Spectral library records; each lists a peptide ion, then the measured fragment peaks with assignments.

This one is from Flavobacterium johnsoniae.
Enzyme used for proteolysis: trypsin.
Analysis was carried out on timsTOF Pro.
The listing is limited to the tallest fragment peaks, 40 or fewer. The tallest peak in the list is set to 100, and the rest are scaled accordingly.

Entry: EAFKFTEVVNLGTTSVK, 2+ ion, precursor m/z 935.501
323.193 (1)
415.183 (1)
434.266 (1) y4
478.262 (1)
583.291 (1) b10^2
591.288 (1)
592.331 (4) y6
622.331 (1)
623.318 (2) b5
623.345 (1)
640.339 (1)
749.905 (2)
762.430 (2)
781.380 (1)
785.413 (1)
789.373 (2)
797.083 (1)
819.461 (6) y8
835.962 (1)
859.099 (1)
880.121 (1)
882.462 (1)
886.965 (1)
918.538 (1) y9
926.500 (3) parent-H2O^2
927.431 (2)
1024.525 (1)
1051.547 (1) b9
1146.634 (2) y11
1186.626 (1)
1212.065 (1)
1247.680 (2) y12
1287.155 (1)
1394.753 (2) y13
1395.747 (2) y13+i
1852.990 (6)
1869.995 (100) parent
How sure: confident

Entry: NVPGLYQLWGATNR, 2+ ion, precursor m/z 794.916
268.162 (1)
292.129 (1) int(YQ)
391.196 (1)
431.227 (3) int(PGLY)
481.272 (1) b5
518.269 (8) y5
536.311 (2)
542.259 (1)
559.287 (5) int(PGLYQ)
618.319 (2)
644.341 (1) b6
672.372 (3) int(PGLYQL)
679.851 (2) y12-NH3^2
704.344 (7) y6
720.393 (1)
738.386 (1)
772.404 (1) b7
817.433 (10) y7
825.398 (3)
830.453 (1)
858.451 (2)
928.465 (2) y8-NH3
945.488 (6) y8
972.466 (4)
987.517 (1)
996.499 (3)
1071.526 (2)
1108.552 (8) y9
1199.593 (1)
1221.635 (1) y10
1278.648 (2) y11
1358.688 (3) y12-NH3
1375.713 (100) y12
1484.775 (2)
1586.876 (6)
How sure: confident